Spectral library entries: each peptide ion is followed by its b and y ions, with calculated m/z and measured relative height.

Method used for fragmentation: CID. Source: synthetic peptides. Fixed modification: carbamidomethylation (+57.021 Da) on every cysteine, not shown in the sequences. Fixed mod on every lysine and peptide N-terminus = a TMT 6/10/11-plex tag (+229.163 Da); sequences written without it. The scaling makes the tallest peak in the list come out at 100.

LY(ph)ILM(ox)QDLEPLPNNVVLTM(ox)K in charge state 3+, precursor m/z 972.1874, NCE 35
343.254[1] <b1>
376.276[7] <y1>
468.293[1] <y6(2+)>
523.311[4] <y2>
525.315[1] <y7(2+)>
586.284[2] <b2>
624.359[8] <y3>
630.863[33] <y9(2+)>
687.405[1] <y10(2+)>
699.368[6] <b3>
735.931[100] <y11(2+)>
737.443[29] <y4>
800.453[15] <y12(2+)>
812.452[11] <b4>
836.511[21] <y5>
856.995[6] <y13(2+)>
914.508[6] <y14(2+)>
935.580[16] <y6>
959.487[15] <b5>
1049.623[6] <y7>
1052.055[4] <y16(2+)>
1087.546[6] <b6>
1163.666[1] <y8>
1202.573[7] <b7>
1260.718[28] <y9>
1286.654[2] <y19(2+)>
1315.657[12] <b8>
1373.802[1] <y10>
1444.700[49] <b9>
1470.855[19] <y11>
1599.898[2] <y12>
1654.836[16] <b11>

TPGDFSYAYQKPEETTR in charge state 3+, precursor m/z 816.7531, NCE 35
331.218[15] <b1>
377.214[6] <y3>
485.292[2] <b3>
506.257[8] <y4>
545.309[3] <y7(2+)>
600.319[29] <b4>
609.338[4] <y8(2+)>
635.299[1] <y5>
690.870[5] <y9(2+)>
726.388[11] <y10(2+)>
732.352[22] <y6>
747.387[4] <b5>
834.419[4] <b6>
851.436[2] <y12(2+)>
858.953[34] <b11(2+)>
924.970[41] <y13(2+)>
972.001[11] <b13(2+)>
982.484[4] <y14(2+)>
997.483[4] <b7>
1010.994[4] <y15(2+)>
1036.522[9] <b14(2+)>
1059.521[100] <y16(2+)>
1068.520[7] <b8>
1087.046[1] <b15(2+)>
1089.610[7] <y7>
1137.570[10] <b16(2+)>
1217.669[4] <y8>
1231.583[3] <b9>
1359.642[2] <b10>
1380.732[3] <y9>
1451.769[3] <y10>
1614.833[1] <y11>

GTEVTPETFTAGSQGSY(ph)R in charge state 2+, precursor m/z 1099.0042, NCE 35
388.239[9] <b2>
418.149[2] <y2>
505.181[2] <y3>
517.282[64] <b3>
562.202[20] <y4>
616.350[65] <b4>
690.261[3] <y5>
717.398[96] <b5>
740.809[1] <y13(2+)>
777.293[10] <y6>
814.451[3] <b6>
834.314[33] <y7>
840.867[1] <y15(2+)>
905.351[21] <y8>
943.493[33] <b7>
1006.399[29] <y9>
1044.541[22] <b8>
1153.467[14] <y10>
1191.609[22] <b9>
1254.515[33] <y11>
1292.657[17] <b10>
1363.694[20] <b11>
1383.558[15] <y12>
1420.716[12] <b12>
1480.610[100] <y13>
1507.748[7] <b13>
1581.658[27] <y14>
1635.806[11] <b14>
1680.727[16] <y15>
1692.828[4] <b15>
1779.860[1] <b16>
1809.769[2] <y16>
1910.817[2] <y17>

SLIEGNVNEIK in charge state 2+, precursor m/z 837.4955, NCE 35
317.202[20] <b1>
376.276[95] <y1>
430.286[55] <b2>
473.282[10] <y6(2+)>
489.360[65] <y2>
501.793[10] <y7(2+)>
543.370[75] <b3>
618.402[20] <y3>
672.413[90] <b4>
679.398[10] <y10(2+)>
729.434[25] <b5>
732.445[50] <y4>
831.514[15] <y5>
843.477[45] <b6>
942.546[50] <b7>
945.557[30] <y6>
1002.578[100] <y7>
1056.589[25] <b8>
1131.621[70] <y8>
1185.631[60] <b9>
1244.705[40] <y9>
1298.715[60] <b10>
1357.789[25] <y10>

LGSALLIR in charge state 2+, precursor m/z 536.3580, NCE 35
175.119[26] <y1>
288.203[4] <y2>
343.254[18] <b1>
400.276[6] <b2>
401.287[4] <y3>
487.308[7] <b3>
514.371[7] <y4>
558.345[16] <b4>
585.408[6] <y5>
671.429[62] <b5>
672.440[23] <y6>
729.462[57] <y7>
784.513[100] <b6>
897.597[55] <b7>

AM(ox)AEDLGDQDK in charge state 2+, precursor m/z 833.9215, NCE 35
376.276[78] <y1>
619.361[89] <y3>
648.322[11] <b4>
763.349[67] <b5>
791.410[22] <y5>
876.433[11] <b6>
904.494[100] <y6>
1019.521[22] <y7>
1048.482[67] <b8>
1291.567[56] <b10>

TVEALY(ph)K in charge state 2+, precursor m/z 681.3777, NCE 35
331.218[26] <b1>
376.276[17] <y1>
402.217[11] <y4(2+)>
430.286[31] <b2>
559.329[84] <b3>
619.305[29] <y2>
630.366[34] <b4>
732.389[41] <y3>
743.450[19] <b5>
803.427[100] <y4>
932.469[15] <y5>
986.480[13] <b6>
1031.538[35] <y6>

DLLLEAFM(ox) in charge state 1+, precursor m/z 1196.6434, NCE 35
345.197[5] <b1>
458.281[12] <b2>
571.365[31] <b3>
684.449[34] <b4>
813.492[79] <b5>
852.454[2] <y7>
884.529[100] <b6>
1031.597[89] <b7>

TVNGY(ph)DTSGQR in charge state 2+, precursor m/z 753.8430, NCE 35
303.178[6] <y2>
331.218[24] <b1>
332.156[1] <y6(2+)>
360.199[7] <y3>
430.286[24] <b2>
447.231[9] <y4>
453.671[4] <y7(2+)>
482.182[3] <y8(2+)>
539.203[12] <y9(2+)>
544.329[10] <b3>
548.279[62] <y5>
588.738[18] <y10(2+)>
601.351[4] <b4>
663.306[8] <y6>
844.380[1] <b5>
906.335[3] <y7>
959.407[18] <b6>
963.357[100] <y8>
1060.455[11] <b7>
1077.400[7] <y9>
1147.487[10] <b8>
1176.468[2] <y10>
1204.508[2] <b9>
1332.567[11] <b10>

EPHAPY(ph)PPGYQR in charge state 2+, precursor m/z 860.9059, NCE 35
303.178[1] <y2>
359.213[38] <b1>
456.266[3] <b2>
466.241[4] <y3>
480.702[1] <y7(2+)>
523.262[2] <y4>
529.229[2] <y8(2+)>
551.252[2] <b7(2+)>
564.747[3] <y9(2+)>
593.324[29] <b3>
599.778[3] <b8(2+)>
620.315[7] <y5>
628.289[4] <b9(2+)>
633.277[6] <y10(2+)>
664.362[74] <b4>
681.803[20] <y11(2+)>
717.368[28] <y6>
761.414[4] <b5>
773.850[20] <b11(2+)>
960.398[8] <y7>
1004.444[17] <b6>
1057.450[100] <y8>
1101.497[2] <b7>
1128.487[29] <y9>
1198.550[2] <b8>
1255.571[3] <b9>
1265.546[10] <y10>
1362.599[38] <y11>
1418.634[1] <b10>
1546.693[5] <b11>

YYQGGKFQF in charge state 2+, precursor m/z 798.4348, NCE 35
393.234[22] <b1>
428.250[3] <y5(2+)>
520.790[2] <y7(2+)>
556.297[17] <b2>
578.332[23] <b6(2+)>
651.866[42] <b7(2+)>
684.355[21] <b3>
715.895[100] <b8(2+)>
741.377[8] <b4>
855.493[10] <y5>
912.514[38] <y6>
1040.573[19] <y7>
1155.656[3] <b6>
1203.636[38] <y8>
1302.725[2] <b7>

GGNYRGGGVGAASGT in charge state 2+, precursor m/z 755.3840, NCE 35
287.192[5] <b1>
335.156[1] <y4>
344.213[3] <b2>
445.228[4] <y11(2+)>
446.235[1] <b7(2+)>
458.256[9] <b3>
463.215[1] <y6>
474.746[4] <b8(2+)>
524.280[12] <b9(2+)>
552.791[21] <b10(2+)>
562.283[3] <y7>
588.310[68] <b11(2+)>
619.305[1] <y8>
621.319[8] <b4>
623.828[85] <b12(2+)>
667.344[83] <b13(2+)>
676.326[3] <y9>
695.855[100] <b14(2+)>
733.348[36] <y10>
777.421[12] <b5>
834.442[2] <b6>
889.449[6] <y11>
891.463[3] <b7>
948.485[5] <b8>
1047.553[9] <b9>
1052.512[8] <y12>
1104.575[6] <b10>
1166.555[3] <y13>
1175.612[7] <b11>
1223.576[6] <y14>
1246.649[8] <b12>
1333.681[1] <b13>

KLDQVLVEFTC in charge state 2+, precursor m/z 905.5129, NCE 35
280.096[4] <y2>
427.165[5] <y3>
521.837[29] <b5(2+)>
556.207[3] <y4>
578.379[46] <b6(2+)>
587.428[4] <b1>
627.913[49] <b7(2+)>
655.276[2] <y5>
692.434[100] <b8(2+)>
700.512[3] <b2>
765.968[49] <b9(2+)>
768.360[3] <y6>
815.539[40] <b3>
816.492[62] <b10(2+)>
943.598[7] <b4>
995.487[5] <y8>
1042.666[17] <b5>
1155.750[22] <b6>
1254.819[31] <b7>
1383.861[18] <b8>
1530.930[8] <b9>
1631.977[1] <b10>

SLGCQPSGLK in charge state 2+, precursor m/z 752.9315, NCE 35
317.202[17] <b1>
376.276[30] <y1>
429.766[1] <y6(2+)>
430.286[15] <b2>
487.308[13] <b3>
489.360[8] <y2>
546.381[15] <y3>
594.834[2] <y9(2+)>
633.413[11] <y4>
647.338[25] <b4>
730.466[100] <y5>
775.397[60] <b5>
858.525[8] <y6>
872.450[2] <b6>
959.482[8] <b7>
1016.503[9] <b8>
1018.555[9] <y7>
1075.577[28] <y8>
1129.587[19] <b9>
1188.661[12] <y9>